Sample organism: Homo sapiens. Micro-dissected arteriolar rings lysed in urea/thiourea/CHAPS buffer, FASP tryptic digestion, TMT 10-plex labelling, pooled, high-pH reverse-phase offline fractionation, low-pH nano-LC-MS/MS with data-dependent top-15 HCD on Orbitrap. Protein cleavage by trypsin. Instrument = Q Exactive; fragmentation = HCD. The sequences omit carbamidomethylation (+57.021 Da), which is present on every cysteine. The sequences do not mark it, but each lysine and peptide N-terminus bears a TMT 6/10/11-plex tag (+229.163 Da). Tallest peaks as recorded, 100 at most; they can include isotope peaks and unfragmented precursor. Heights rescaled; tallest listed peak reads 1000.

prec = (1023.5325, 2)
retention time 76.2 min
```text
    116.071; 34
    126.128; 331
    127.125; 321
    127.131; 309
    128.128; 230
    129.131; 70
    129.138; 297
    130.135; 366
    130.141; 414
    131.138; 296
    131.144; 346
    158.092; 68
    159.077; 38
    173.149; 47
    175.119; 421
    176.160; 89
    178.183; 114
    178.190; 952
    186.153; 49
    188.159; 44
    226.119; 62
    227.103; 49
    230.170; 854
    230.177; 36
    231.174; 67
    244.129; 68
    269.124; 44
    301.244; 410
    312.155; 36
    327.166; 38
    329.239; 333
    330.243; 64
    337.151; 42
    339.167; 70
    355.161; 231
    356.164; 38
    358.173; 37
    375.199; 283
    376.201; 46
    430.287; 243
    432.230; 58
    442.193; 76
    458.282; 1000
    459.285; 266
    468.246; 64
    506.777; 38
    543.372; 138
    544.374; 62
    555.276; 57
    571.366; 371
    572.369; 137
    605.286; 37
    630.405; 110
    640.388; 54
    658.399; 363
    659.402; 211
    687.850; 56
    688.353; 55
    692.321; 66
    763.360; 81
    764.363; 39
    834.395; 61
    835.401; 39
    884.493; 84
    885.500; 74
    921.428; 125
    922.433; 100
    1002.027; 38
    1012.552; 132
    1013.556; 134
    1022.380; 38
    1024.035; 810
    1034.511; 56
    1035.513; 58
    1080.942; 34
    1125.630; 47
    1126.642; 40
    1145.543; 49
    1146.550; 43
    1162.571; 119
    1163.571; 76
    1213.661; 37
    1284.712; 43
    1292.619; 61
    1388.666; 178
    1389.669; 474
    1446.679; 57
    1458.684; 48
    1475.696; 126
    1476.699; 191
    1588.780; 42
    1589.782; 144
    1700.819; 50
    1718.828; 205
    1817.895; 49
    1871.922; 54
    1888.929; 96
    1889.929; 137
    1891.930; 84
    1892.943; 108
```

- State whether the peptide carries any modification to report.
  Negative.

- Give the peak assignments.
  175.119 y1
375.199 y3
605.286 y5
692.321 y6
763.360 y7
834.395 y8
921.428 y9
1034.511 y10
1162.571 y11
1388.666 y13
1475.696 y14
1588.780 y15
329.239 b1
458.282 b2
571.366 b3
658.399 b4
884.493 b6
1012.552 b7
1125.630 b8
158.092 y1-NH3
358.173 y3-NH3
1145.543 y11-NH3
1458.684 y14-NH3
640.388 b4-H2O
301.244 a1
430.287 a2
543.372 a3
630.405 a4
159.077 internal-SA
227.103 internal-PE
337.151 internal-PEQ-H2O
355.161 internal-PEQ
442.193 internal-SPEQ
468.246 internal-PEQL
555.276 internal-PEQLS
230.170 tag ion
126.128 reporter ion
127.125 reporter ion
127.131 reporter ion
128.128 reporter ion
129.131 reporter ion
129.138 reporter ion
130.135 reporter ion
130.141 reporter ion
131.138 reporter ion
131.144 reporter ion
231.174 tag ion+i
330.243 b1+i
356.164 internal-PEQ+i
376.201 y3+i
459.285 b2+i
544.374 a3+i
572.369 b3+i
659.402 b4+i
764.363 y7+i
835.401 y8+i
885.500 b6+i
922.433 y9+i
1013.556 b7+i
1035.513 y10+i
1126.642 b8+i
1146.550 y11-NH3+i
1163.571 y11+i
1476.699 y14+i

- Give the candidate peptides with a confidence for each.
  VEISPEQLSAASTEAER (prob. 99%)

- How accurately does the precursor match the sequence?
  Theoretical m/z = 1023.5313, thus error = +1.2 ppm.